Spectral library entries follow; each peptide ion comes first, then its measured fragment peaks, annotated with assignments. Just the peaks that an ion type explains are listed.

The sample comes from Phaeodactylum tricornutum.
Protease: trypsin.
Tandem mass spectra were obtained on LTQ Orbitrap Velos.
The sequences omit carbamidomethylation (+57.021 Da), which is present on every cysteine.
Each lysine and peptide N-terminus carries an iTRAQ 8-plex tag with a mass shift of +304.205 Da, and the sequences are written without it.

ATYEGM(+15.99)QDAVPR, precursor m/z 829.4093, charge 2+
(112.0870, 5.5) "immonium R-NH3"
(136.0760, 9.3) "immonium Y"
(175.1190, 21.4) "y1"
(255.1450, 42.4) "y2-NH3"
(272.1720, 48.9) "y2"
(305.2100, 11.3) "intact tag"
(348.2520, 8.7) "a1"
(371.2390, 9.7) "y3"
(376.2480, 63.3) "b1"
(442.2770, 100.0) "y4"
(449.3000, 4.8) "a2"
(459.2840, 10.6) "b2-H2O"
(477.2950, 14.1) "b2"
(557.3050, 8.2) "y5"
(612.3640, 9.4) "a3"
(640.3580, 10.8) "b3"
(685.3620, 10.2) "y6"
(768.4010, 5.5) "y7-CH4SO"
(769.4000, 17.8) "b4"
(797.4110, 21.5) "precursor-CH4SO(2+)"
(825.4210, 33.3) "y8-CH4SO"
(954.4630, 16.4) "y9-CH4SO"
(1117.5260, 21.0) "y10-CH4SO"
(1152.5410, 11.4) "b8-CH4SO"
(1218.5760, 41.6) "y11-CH4SO"
(1223.5770, 6.5) "b9-CH4SO"
Conf.: secure

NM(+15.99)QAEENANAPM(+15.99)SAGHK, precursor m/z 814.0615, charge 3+
(110.0710, 14.8) "immonium H"
(186.0860, 14.9) "int(NA)"
(245.0940, 13.5) "int(PM(+15.99))"
(294.6900, 16.0) "y2(2+)"
(323.2000, 26.0) "y3(2+)"
(358.7210, 12.2) "y4(2+)"
(402.2350, 29.1) "y5(2+)"
(419.2540, 27.0) "b1"
(451.3130, 60.8) "y1"
(492.2800, 90.8) "y7-CH4SO(2+)"
(524.2790, 100.0) "y7(2+)"
(566.2870, 18.2) "b2"
(588.3710, 33.4) "y2"
(645.3910, 44.1) "y3"
(694.3410, 33.3) "b3"
(716.4270, 20.7) "y4"
(765.3810, 53.2) "b4"
(803.4570, 35.5) "y5"
(894.4300, 23.5) "b5"
(983.5580, 75.4) "y7-CH4SO"
(1023.4750, 35.4) "b6"
(1047.5540, 59.9) "y7"
(1137.5341, 16.2) "b7"
(1208.5590, 17.0) "b8"
(1258.5909, 28.8) "b9-CH4SO"
(1322.5880, 13.0) "b9"
(1329.6270, 26.4) "b10-CH4SO"
(1393.6260, 16.6) "b10"
Conf.: secure

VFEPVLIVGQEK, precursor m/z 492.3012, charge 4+
(102.0550, 36.0) "immonium E"
(169.1330, 16.7) "int(PV-CO)"
(185.1650, 8.6) "int(VL-CO)"
(186.0870, 15.2) "int(GQ)"
(197.1280, 25.0) "int(PV)"
(199.1800, 9.9) "int(LI-CO)"
(213.1600, 8.0) "int(VL)"
(227.1760, 10.8) "int(LI)"
(249.1230, 6.0) "int(FE-CO)"
(277.1180, 18.0) "int(FE)"
(281.6770, 4.2) "y2-H2O(2+)"
(285.1550, 5.9) "int(VGQ)"
(305.2090, 20.2) "intact tag"
(310.2120, 43.2) "int(PVL)"
(315.1290, 4.2) "int(GQE)"
(326.2430, 4.8) "int(VLI)"
(345.7060, 10.5) "y3-H2O(2+)"
(374.7090, 15.2) "y4-NH3(2+)"
(376.2850, 5.7) "a1"
(404.2780, 100.0) "b1"
(423.2960, 33.0) "int(PVLI)"
(432.7560, 6.7) "y5(2+)"
(451.3150, 78.8) "y1"
(522.3640, 13.4) "int(PVLIV)"
(523.3530, 7.9) "a2"
(551.3460, 58.6) "b2"
(562.3480, 11.8) "y2-H2O"
(580.3570, 58.6) "y2"
(643.8980, 9.4) "y9(2+)"
(652.3930, 6.5) "a3"
(680.3890, 77.5) "b3"
(691.3860, 8.3) "y3-NH3"
(699.4140, 4.5) "y10-H2O(2+)"
(708.4170, 8.6) "y3"
(748.4120, 17.7) "y4-NH3"
(765.4370, 45.7) "y4"
(864.5050, 34.2) "y5"
(876.5090, 35.6) "b5"
(977.5920, 10.5) "y6"
(989.5930, 29.9) "b6"
(1090.6770, 7.3) "y7"
(1102.6760, 8.3) "b7"
Conf.: secure